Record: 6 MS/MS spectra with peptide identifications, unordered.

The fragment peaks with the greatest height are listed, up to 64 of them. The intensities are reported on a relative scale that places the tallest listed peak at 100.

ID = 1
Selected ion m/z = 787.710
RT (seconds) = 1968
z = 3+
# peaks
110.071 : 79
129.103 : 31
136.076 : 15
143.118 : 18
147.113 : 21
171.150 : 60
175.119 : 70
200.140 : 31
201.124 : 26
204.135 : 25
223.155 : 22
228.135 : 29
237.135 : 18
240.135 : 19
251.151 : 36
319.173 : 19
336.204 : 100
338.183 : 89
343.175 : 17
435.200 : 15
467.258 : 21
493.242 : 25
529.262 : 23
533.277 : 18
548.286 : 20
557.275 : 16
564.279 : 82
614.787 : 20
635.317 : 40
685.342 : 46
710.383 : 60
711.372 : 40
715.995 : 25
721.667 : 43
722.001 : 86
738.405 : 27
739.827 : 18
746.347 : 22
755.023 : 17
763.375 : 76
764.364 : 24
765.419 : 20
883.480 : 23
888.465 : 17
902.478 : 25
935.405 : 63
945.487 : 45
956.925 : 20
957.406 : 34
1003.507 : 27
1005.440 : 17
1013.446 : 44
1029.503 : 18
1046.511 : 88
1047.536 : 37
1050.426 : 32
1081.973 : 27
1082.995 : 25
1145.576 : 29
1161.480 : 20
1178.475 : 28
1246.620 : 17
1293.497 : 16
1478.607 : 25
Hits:
1) VVHLYRN[Deamidated]GKDQDGDQAPEYR (high)
PTMs: deamidation on N7
Protein: Myelin-oligodendrocyte glycoprotein (MOG, Q16653)
Residues the ladder does not order: Y5-N7, G8-D14, P17-E18
Matched peaks: 110.071 immonium H, 136.076 immonium Y, 171.150 a2+, 175.119 y1+, 336.204 b3+, 338.183 y2+, 435.200 internal YRN[Deamidated], 548.286 internal LYRN[Deamidated], 564.279 y4+, 635.317 y5+, 721.667 y18+++, 722.001 y18+++ M+1, 739.827 y13++, 746.347 y6-NH3+, 763.375 y6+, 883.480 b7+, 956.925 y16++, 1161.480 y10-NH3+

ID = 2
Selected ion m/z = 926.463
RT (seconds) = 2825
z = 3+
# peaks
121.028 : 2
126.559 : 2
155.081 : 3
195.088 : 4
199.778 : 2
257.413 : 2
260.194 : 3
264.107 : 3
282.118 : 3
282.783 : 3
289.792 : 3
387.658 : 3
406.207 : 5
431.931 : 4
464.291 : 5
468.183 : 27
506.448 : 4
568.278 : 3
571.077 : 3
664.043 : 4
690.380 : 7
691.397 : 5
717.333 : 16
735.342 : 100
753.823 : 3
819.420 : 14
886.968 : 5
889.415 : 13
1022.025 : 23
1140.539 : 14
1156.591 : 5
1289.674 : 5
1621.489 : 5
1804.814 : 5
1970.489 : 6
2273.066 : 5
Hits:
1) GHSGEPGLPGPPGPPGPPGQAVM[Oxidation]PEGFIK (high)
PTMs: oxidation on M23
Protein: Collagen alpha-1(X) chain (COL10A1, Q03692)
Residues the ladder does not order: G1-H2, G4-E5, P6-L8, P9-G10, P11-G13, P14-P17, P18-M23, P24-E25, G26-F27, I28-K29
Matched peaks: 155.081 internal PG, 195.088 b2+, 260.194 y2+, 264.107 b3-H2O+, 282.118 b3+, 406.207 internal PGPPG, 464.291 y4+, 468.183 b5+, 690.380 y6+, 717.333 b8-H2O+, 735.342 b8+, 819.420 y16++, 889.415 b10+, 1022.025 y21++, 1140.539 b13+, 1289.674 y12+

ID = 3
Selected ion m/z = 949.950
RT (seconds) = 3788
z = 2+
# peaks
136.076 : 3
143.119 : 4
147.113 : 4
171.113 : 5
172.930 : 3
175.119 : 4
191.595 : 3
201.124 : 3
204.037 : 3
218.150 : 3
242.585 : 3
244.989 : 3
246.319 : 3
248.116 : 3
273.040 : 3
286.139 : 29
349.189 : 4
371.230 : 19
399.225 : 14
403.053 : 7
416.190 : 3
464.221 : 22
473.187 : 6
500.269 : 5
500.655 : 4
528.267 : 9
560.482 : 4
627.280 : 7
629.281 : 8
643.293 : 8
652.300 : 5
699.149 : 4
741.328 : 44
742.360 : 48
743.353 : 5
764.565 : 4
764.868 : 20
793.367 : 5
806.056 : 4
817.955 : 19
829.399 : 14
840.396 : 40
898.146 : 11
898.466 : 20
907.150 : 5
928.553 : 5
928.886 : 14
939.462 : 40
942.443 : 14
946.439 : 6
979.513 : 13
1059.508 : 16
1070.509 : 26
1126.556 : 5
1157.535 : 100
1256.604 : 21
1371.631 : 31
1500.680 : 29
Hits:
1) GIDIQ[Deamidated]DVSMVVNYDMAK (very high)
PTMs: deamidation on Q5
Protein: Probable ATP-dependent RNA helicase DDX23 (DDX23, Q9BUQ8)
Residues the ladder does not order: G1-I2
Matched peaks: 136.076 immonium Y, 143.119 a2+, 147.113 y1+, 171.113 b2+, 201.124 y2-NH3+, 218.150 y2+, 286.139 b3+, 349.189 y3+, 371.230 a4+, 399.225 b4+, 464.221 y4+, 473.187 internal DIQ[Deamidated]D, 500.269 a5+, 528.267 b5+, 627.280 y5+, 643.293 b6+, 741.328 y6+, 742.360 b7+, 829.399 b8+, 840.396 y7+, 939.462 y8+, 1059.508 b10+, 1070.509 y9+, 1157.535 y10+, 1256.604 y11+, 1371.631 y12+, 1500.680 y13+

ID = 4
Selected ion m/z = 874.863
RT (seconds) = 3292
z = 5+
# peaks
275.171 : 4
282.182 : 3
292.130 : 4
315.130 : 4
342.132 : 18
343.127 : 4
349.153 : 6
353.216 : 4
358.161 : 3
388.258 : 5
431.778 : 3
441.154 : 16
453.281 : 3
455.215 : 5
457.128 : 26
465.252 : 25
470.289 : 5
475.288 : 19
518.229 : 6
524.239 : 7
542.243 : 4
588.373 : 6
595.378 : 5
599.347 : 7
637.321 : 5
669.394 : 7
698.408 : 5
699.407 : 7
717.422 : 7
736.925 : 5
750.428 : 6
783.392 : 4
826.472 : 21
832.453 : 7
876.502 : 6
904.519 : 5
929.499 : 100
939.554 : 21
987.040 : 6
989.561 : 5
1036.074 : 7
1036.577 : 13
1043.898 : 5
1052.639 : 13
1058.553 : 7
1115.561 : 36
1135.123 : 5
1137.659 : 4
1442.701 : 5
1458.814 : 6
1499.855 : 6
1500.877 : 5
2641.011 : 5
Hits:
1) KLEEVVQILGDKFPC[Carbamidomethyl]TLVAQKIDLPEYQGEPDEISIQK (high)
PTMs: carbamidomethylation on C15
Protein: Inosine triphosphate pyrophosphatase (ITPA, Q9BY32)
Residues the ladder does not order: K1-V5, G10-F13, P14-Q20, K21-Q28, Q37-K38
Matched peaks: 275.171 y2+, 292.130 internal YQ, 315.130 internal QGE, 342.132 internal EPD, 349.153 internal YQG, 353.216 b3-H2O+, 358.161 internal EEV, 388.258 y3+, 455.215 internal DLPE, 465.252 y8++, 475.288 y4+, 518.229 internal PEYQ, 588.373 y5+, 599.347 b5+, 698.408 b6+, 699.407 y6-H2O+, 717.422 y6+, 750.428 b13++, 826.472 b7+, 832.453 y7+, 929.499 y8+, 939.554 b8+, 1052.639 b9+, 1058.553 y9+, 1115.561 y10+, 1135.123 b20++, 1499.855 b13+

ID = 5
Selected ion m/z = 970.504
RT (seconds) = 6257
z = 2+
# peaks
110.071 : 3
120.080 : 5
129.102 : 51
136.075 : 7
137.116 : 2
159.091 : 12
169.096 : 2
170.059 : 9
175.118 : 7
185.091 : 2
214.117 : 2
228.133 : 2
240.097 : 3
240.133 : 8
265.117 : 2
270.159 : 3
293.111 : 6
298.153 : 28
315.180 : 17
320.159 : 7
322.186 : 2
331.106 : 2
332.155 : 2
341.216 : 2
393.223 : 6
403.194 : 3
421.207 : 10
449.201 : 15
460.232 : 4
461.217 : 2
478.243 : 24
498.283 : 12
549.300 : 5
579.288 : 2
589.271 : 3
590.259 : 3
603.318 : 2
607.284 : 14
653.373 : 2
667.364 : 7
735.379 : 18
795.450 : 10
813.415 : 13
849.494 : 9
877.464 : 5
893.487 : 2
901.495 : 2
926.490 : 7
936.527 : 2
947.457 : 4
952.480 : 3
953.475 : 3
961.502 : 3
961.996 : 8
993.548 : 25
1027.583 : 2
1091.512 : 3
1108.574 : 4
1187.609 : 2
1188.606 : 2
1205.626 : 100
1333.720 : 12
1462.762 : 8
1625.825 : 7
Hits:
1) WKYEKPDGSPVFIAFR (very high)
PTMs: none
Protein: CD166 antigen (ALCAM, Q13740)
Residues the ladder does not order: P10-V11, F12-I13
Matched peaks: 120.080 immonium F, 136.075 immonium Y, 159.091 immonium W, 175.118 y1+, 185.091 internal SP, 265.117 internal YE-CO, 293.111 internal YE, 298.153 b2-NH3+, 315.180 b2+, 322.186 y2+, 393.223 y3+, 403.194 internal KYE-H2O, 421.207 internal KYE, 460.232 b3-H2O+, 461.217 b3-NH3+, 478.243 b3+, 549.300 internal KYEK, 579.288 a4+, 589.271 b4-H2O+, 590.259 b4-NH3+, 603.318 y11++, 607.284 b4+, 653.373 y5+, 667.364 y12++, 735.379 b5+, 813.415 y14++, 849.494 y7+, 877.464 y15++, 936.527 y8+, 947.457 b7+, 961.502 p-H2O++, 961.996 p-NH3++, 993.548 y9+, 1091.512 b9+, 1108.574 y10+, 1187.609 y11-H2O+, 1188.606 y11-NH3+, 1205.626 y11+, 1333.720 y12+, 1462.762 y13+, 1625.825 y14+

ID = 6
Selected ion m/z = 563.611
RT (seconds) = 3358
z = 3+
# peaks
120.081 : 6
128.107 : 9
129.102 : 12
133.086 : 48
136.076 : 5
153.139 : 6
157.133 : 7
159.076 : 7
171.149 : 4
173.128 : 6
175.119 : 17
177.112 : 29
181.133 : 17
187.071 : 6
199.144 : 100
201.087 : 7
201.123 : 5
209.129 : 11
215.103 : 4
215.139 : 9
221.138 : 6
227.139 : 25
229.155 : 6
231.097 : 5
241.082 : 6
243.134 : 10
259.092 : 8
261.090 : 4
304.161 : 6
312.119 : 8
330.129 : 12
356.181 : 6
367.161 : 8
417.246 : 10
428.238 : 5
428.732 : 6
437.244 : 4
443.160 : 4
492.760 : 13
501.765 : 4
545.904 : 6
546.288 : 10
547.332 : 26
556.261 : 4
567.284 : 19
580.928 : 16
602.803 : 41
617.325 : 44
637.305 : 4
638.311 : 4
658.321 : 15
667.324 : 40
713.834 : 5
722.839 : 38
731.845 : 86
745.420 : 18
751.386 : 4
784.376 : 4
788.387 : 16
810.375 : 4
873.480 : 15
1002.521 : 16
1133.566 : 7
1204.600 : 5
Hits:
1) [Acetyl]-ALEEAMEQKAELER (very high)
PTMs: acetylation on the N-terminus
Protein: Myosin-9 (MYH9, P35579)
Residues the ladder does not order: none
Matched peaks: 175.119 y1+, 199.144 a2+, 201.087 internal EA, 209.129 y3++, 215.139 internal LE-CO, 227.139 b2+, 231.097 internal EE-CO, 241.082 internal EE-H2O, 243.134 internal LE, 259.092 internal EE, 261.090 internal ME, 304.161 y2+, 312.119 internal EEA-H2O, 330.129 internal EEA, 356.181 b3+, 417.246 y3+, 428.238 y7-H2O++, 428.732 y7-NH3++, 437.244 y7++, 492.760 y8-H2O++, 501.765 y8++, 546.288 y4+, 556.261 b5+, 567.284 y9++, 602.803 y10++, 617.325 y5+, 658.321 y11-H2O++, 667.324 y11++, 722.839 y12-H2O++, 731.845 y12++, 745.420 y6+, 788.387 y13++, 873.480 y7+, 1002.521 y8+, 1133.566 y9+, 1204.600 y10+

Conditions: The biological source of the sample is Homo sapiens. Digested with trypsin. These are HCD spectra.